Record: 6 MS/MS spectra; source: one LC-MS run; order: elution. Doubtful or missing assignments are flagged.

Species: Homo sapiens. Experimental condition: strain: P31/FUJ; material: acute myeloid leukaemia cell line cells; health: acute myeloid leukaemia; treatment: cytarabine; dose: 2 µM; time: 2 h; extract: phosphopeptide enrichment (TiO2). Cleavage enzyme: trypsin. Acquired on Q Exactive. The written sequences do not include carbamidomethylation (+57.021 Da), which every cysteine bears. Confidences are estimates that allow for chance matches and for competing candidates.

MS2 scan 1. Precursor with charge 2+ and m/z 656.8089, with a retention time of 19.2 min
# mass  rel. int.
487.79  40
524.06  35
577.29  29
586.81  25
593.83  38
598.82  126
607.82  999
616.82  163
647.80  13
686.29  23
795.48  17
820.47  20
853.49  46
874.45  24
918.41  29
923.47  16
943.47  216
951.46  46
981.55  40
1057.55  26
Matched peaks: none
Proposed peptide: not identified

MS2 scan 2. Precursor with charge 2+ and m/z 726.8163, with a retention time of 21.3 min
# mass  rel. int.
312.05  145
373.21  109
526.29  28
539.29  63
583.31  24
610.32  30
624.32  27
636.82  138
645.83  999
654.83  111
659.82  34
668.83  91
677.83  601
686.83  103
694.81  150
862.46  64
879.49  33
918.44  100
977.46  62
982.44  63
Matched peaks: none
Proposed peptide: no peptide assigned

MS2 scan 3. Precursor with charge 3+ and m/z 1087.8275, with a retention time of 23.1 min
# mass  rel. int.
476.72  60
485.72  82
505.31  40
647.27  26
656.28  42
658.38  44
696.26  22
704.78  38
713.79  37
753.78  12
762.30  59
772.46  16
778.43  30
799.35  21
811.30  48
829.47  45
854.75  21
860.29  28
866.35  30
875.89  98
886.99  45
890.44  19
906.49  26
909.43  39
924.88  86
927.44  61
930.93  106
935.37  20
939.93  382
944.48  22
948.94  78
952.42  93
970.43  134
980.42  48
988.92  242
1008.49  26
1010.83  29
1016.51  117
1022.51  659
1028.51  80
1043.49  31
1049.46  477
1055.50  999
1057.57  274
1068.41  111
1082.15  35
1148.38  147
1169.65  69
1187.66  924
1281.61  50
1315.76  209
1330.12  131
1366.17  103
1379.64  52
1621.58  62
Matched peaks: none
Proposed peptide: no peptide assigned

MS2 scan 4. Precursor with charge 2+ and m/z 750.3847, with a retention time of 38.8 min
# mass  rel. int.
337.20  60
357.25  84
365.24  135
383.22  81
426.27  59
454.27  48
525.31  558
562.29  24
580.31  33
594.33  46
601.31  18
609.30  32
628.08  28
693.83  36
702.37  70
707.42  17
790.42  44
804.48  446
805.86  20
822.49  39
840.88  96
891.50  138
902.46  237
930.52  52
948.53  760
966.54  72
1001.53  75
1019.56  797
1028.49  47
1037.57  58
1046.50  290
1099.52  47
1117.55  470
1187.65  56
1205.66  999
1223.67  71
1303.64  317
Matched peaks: none
Proposed peptide: unknown

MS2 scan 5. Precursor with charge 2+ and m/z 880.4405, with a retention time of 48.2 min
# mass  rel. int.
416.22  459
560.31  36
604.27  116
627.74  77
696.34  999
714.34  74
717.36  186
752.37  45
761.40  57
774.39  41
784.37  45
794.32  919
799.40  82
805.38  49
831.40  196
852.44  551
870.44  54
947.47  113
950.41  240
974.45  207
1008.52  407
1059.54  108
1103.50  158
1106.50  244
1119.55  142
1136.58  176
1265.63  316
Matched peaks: none
Proposed peptide: no reliable match

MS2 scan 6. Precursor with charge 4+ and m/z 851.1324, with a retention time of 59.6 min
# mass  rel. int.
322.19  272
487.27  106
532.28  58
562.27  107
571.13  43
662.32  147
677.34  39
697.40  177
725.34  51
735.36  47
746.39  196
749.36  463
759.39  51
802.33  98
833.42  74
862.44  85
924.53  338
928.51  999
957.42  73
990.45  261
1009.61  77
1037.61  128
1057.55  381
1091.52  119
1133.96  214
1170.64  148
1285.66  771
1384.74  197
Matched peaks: none
Proposed peptide: unassigned
Part of the spectrum fits: AVFVDLEPTVIDEVR, charge 2, m/z 851.46; its peaks: 532.28 b5 | 928.51 y8 | 1057.55 y9 | 1170.64 y10 | 1285.66 y11 | 1384.74 y12